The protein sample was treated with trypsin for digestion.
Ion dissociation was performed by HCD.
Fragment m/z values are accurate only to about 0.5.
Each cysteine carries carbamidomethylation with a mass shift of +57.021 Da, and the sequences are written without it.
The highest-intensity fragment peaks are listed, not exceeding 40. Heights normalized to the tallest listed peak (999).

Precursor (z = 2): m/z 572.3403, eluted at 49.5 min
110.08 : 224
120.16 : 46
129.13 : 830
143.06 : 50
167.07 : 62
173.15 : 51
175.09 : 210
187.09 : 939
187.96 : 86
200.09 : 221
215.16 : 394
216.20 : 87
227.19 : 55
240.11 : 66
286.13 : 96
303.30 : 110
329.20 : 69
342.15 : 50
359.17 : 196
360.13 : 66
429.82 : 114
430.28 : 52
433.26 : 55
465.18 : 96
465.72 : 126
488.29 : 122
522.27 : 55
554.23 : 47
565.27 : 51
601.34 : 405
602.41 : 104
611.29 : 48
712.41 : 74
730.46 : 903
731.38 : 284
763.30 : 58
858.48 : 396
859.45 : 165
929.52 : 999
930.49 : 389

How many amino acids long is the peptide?
The peptide has 10 residues.

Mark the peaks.
y1 +R	175.09
y3 +AL	359.17
y4 +E	488.29
y5 +L	601.34
y6 +E	730.46
y7 +K	858.48
y7^2	429.82
y8 +A	929.52
y8^2	465.72
y9^2 +L	522.27
b2 +TL	215.16
b3 +A	286.13
y3-NH3	342.15
y6-H2O	712.41
a2	187.09
y3+i	360.13
y5+i	602.41
y6+i	731.38
y7+i	859.45
y8+i	930.49

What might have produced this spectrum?
1. TLAKELEALR (0.99)

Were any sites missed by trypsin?
1 skipped, after K4.